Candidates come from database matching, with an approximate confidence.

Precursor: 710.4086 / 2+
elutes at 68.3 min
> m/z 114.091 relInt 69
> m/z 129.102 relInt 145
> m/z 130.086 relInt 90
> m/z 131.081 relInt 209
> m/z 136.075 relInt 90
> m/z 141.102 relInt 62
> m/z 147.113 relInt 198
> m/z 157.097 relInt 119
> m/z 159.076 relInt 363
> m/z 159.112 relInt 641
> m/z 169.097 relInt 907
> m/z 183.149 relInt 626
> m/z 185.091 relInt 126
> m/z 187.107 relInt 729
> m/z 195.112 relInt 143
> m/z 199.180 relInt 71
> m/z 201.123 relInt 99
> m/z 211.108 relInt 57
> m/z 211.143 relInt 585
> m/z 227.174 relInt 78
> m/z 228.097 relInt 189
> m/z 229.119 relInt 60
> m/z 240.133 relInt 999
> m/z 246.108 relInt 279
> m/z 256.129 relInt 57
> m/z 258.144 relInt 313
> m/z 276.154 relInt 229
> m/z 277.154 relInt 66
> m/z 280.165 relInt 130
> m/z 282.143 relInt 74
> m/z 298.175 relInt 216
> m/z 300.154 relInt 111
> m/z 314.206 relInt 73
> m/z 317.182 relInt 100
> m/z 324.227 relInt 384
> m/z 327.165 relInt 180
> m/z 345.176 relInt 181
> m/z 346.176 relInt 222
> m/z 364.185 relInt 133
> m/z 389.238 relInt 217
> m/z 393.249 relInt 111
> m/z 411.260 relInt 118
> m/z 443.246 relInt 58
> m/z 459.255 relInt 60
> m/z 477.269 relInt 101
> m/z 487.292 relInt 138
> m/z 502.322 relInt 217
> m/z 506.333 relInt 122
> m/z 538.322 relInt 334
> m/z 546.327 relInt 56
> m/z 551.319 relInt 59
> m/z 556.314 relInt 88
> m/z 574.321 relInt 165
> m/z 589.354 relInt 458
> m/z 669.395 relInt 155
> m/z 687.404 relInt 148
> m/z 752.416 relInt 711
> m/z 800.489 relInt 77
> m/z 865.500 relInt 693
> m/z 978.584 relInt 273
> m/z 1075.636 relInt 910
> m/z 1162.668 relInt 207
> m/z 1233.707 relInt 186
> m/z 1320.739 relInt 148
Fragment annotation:
240.13 b3-H2O
1075.64 y9
169.10 b2-H2O
187.11 b2
752.42 y6
865.50 y7
159.11 a2
183.15 internal PL-CO
211.14 internal PL
589.35 y5
324.23 internal PLL
159.08 internal SA
538.32 y9++
258.14 b3
246.11 internal SAS
978.58 y8
276.15 y2
346.18 internal LYS-H2O
502.32 y4
389.24 y3
298.18 internal SPL
131.08 internal SA-CO
1162.67 y10
147.11 y1
228.10 internal SAS-H2O
1233.71 y11
345.18 b4
327.17 b4-H2O
574.32 internal PLLYS
1320.74 y12
687.40 internal PLLYSL
129.10 y1-H2O
487.29 internal PLLY
364.19 internal LYS
280.17 internal SPL-H2O
185.09 internal SP
157.10 internal SP-CO
411.26 internal SPLL
477.27 internal LLYS
317.18 a4
201.12 internal SL
130.09 y1-NH3
136.08 imm Y
227.17 internal LL
314.21 internal SLL
199.18 internal LL-CO
277.15 internal LY
443.25 internal SLLE
256.13 internal ASP
Proposed peptide: VSASPLLYSLLEK
Est. probability: 99%
Elemental formula: C66H110N14O20; Monoisotopic mass: 1418.8021 Da; Precursor error: +0.4 ppm; Residues the ladder does not order: none

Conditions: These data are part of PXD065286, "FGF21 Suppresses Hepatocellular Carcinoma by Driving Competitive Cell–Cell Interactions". The sample material stems from Canis lupus familiaris. Sample conditions: strain: MDCK; material: cells; genotype: FLAG-tagged ASK1 stable expression with tetracycline-inducible Scrib shRNA; extract: biotin switch, anti-FLAG immunoprecipitation of ASK1, trypsin digest. Enzyme used for proteolysis: trypsin. Recorded on Q Exactive.